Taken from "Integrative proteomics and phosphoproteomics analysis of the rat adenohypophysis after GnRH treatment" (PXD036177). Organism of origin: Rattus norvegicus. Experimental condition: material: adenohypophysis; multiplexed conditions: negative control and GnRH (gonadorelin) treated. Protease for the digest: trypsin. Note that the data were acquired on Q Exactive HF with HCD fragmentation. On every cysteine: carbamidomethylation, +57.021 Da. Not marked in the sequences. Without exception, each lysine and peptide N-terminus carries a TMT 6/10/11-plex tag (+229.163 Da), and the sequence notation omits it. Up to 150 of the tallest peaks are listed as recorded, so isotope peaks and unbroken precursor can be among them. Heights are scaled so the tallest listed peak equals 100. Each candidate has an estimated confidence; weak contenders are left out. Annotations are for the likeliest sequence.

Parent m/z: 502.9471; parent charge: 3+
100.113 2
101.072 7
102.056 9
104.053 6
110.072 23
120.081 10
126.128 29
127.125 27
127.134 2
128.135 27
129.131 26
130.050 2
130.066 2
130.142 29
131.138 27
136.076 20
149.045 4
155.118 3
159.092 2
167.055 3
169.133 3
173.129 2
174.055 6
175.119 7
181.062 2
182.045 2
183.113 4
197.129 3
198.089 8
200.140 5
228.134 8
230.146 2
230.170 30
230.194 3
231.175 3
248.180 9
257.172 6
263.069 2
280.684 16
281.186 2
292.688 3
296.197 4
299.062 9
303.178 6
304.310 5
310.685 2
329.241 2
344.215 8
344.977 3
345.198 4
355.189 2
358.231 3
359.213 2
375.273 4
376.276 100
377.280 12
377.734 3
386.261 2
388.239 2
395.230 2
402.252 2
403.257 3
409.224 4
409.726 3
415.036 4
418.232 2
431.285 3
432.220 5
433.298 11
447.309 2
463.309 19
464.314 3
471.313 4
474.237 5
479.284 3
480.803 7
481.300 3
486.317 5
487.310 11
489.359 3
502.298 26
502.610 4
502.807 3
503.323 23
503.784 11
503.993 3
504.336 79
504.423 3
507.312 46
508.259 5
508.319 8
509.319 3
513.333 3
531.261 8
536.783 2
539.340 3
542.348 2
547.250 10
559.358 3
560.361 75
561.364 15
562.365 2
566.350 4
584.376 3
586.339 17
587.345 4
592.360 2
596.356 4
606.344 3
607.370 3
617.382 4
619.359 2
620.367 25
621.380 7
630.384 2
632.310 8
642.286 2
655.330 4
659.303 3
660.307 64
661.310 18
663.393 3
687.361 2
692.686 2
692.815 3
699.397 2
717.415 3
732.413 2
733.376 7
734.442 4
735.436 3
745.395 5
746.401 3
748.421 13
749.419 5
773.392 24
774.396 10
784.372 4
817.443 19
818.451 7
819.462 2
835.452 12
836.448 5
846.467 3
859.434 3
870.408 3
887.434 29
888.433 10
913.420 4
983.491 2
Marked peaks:
  376.276 y1
  507.312 y2
  734.442 y4
  359.213 b1
  474.237 b2
  531.261 b3
  660.307 b4
  773.392 b5
  887.434 b6
  717.415 y4-NH3
  642.286 b4-H2O
  870.408 b6-NH3
  983.491 b7-NH3
  632.310 a4
  745.395 a5
  859.434 a6
  102.056 imm(E)
  104.053 imm(M)
  230.170 intact tag
  126.128 reporter ion
  127.125 reporter ion
  127.134 reporter ion
  128.135 reporter ion
  129.131 reporter ion
  130.142 reporter ion
  131.138 reporter ion
  231.175 intact tag iso1
  377.280 y1 iso1
  508.319 y2 iso1
  509.319 y2 iso2
  661.310 b4 iso1
  746.401 a5 iso1
  774.396 b5 iso1
  888.433 b6 iso1
Match: EDGELNLMK
Probability: 0.99
Runners-up: none
Formula: C59[13C]8H113N13[15N]2O21S
Precursor error: +2.0 ppm
Share of listed intensity explained: 43%
Bond coverage: 8 of 8
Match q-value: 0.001
Protein match: FACT complex subunit (Supt16h, D4A4J0)
Position in protein: 176-184
Another precursor seems to contribute: QLDM(+15.99)ILDEQR (3+, m/z 502.60): y1 175.119, y2 303.178, y3 432.220, b2 471.313, y4 547.250, b3 586.339, b4 733.376